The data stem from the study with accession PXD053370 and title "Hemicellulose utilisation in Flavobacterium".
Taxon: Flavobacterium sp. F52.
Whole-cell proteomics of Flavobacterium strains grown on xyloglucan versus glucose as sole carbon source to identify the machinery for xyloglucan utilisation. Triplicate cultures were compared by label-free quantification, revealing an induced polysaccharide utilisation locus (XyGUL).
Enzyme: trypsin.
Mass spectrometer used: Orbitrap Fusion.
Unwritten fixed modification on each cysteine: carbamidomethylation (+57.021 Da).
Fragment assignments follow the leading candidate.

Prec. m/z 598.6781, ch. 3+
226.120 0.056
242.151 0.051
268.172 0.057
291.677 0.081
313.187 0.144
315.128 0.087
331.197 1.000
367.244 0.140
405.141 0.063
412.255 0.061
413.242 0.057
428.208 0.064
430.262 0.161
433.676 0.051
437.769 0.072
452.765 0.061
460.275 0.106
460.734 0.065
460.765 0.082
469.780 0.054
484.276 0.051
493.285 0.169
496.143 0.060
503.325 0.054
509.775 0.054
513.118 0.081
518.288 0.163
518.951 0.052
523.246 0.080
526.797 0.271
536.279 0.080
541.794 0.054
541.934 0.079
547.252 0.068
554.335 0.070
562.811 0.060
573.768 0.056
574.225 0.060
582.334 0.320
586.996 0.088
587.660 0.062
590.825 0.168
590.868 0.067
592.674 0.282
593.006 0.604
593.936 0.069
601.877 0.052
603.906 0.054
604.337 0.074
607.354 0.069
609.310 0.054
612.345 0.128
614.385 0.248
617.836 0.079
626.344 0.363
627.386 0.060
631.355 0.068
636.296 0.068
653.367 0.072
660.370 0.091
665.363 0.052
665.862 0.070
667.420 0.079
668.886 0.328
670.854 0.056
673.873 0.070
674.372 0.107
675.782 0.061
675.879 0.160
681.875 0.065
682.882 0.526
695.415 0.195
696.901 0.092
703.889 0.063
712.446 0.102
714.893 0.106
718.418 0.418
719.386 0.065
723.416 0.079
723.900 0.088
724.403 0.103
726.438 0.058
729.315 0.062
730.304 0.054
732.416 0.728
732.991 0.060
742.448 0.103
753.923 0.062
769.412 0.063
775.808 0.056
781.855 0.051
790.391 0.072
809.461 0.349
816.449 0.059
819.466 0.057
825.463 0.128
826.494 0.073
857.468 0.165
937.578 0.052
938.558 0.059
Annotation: 331.197 [y3]; 732.416 [b13²⁺]; 593.006 [precursor-NH3³⁺]; 682.882 [b12²⁺]; 626.344 [b11²⁺]; 809.461 [b7]; 582.334 [b5]; 592.674 [precursor-H2O³⁺]; 526.797 [b9²⁺]; 614.385 [y6]; 695.415 [b6]; 493.285 [y9²⁺]; 590.825 [b10²⁺]; 857.468 [y8]; 518.288 [b9-NH3²⁺]; 430.262 [y4]; 313.187 [y3-H2O]; 367.244 [b3]; 674.372 [b12-NH3²⁺]; 460.275 [b8-H2O²⁺]; 724.403 [b13-NH3²⁺ isotope]; 742.448 [y7]; 723.900 [b13-NH3²⁺]; 315.128 [internal-DQA]; 460.765 [b8-NH3²⁺]; 291.677 [b5²⁺]; 617.836 [b11-NH3²⁺]; 667.420 [a6]; 723.416 [b13-H2O²⁺]; 673.873 [b12-H2O²⁺]; 412.255 [y4-H2O]; 413.242 [y4-NH3]; 819.466 [y15²⁺]; 541.794 [y10-NH3²⁺]; 242.151 [internal-QL]; 484.276 [y9-H2O²⁺]
First choice: RPISQLNKDQALVPSK - confident
Modified residues: none
Calculated mass: 1793.0159 Da
Explained intensity: 59%
Bonds covered: 11 of 15
Residues whose order the peaks leave open: P2-I3, S4-Q5, P14-K16